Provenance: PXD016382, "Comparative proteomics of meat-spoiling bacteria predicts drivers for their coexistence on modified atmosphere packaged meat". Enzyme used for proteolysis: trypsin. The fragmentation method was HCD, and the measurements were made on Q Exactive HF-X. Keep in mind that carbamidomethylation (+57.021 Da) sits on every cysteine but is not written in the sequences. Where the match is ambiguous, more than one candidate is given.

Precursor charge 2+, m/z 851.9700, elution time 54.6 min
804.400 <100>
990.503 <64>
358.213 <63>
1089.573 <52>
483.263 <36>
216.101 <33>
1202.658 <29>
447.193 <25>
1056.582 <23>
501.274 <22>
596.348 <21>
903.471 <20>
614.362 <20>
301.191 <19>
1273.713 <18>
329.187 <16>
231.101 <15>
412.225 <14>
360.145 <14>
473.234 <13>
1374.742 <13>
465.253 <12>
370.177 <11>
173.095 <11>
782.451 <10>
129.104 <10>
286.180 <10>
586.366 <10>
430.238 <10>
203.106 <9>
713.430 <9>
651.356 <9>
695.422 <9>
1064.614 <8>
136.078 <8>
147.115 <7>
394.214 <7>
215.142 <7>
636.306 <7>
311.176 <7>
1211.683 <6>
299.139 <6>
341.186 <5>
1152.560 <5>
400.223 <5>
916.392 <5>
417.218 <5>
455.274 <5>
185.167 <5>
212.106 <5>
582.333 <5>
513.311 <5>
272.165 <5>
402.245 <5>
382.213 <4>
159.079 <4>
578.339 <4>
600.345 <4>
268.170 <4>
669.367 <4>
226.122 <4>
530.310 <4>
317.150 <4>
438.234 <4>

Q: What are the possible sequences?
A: {"TGGLTALVSVPAYDPNK": 0.99}

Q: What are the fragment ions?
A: y1 147.115, y3 358.213, y5 636.306, y7 804.400, y8 903.471, y9 990.503, y10 1089.573, y11 1202.658, y13 1374.742, b2 159.079, b3 216.101, b4 329.187, b5 430.238, b6 501.274, b7 614.362, b8 713.430, y1-H2O 129.104, y3-NH3 341.186, b4-H2O 311.176, b5-H2O 412.225, b6-H2O 483.263, b7-H2O 596.348, b8-H2O 695.422, b9-H2O 782.451, a4 301.191, a7 586.366, internal TA 173.095, internal PN 212.106, internal LT 215.142, internal VPA 268.170, internal GLT 272.165, internal LTA 286.180, internal PAYD 447.193, Y immonium 136.078

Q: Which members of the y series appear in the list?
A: y1, y3, y5, y7, y8, y9, y10, y11 and y13.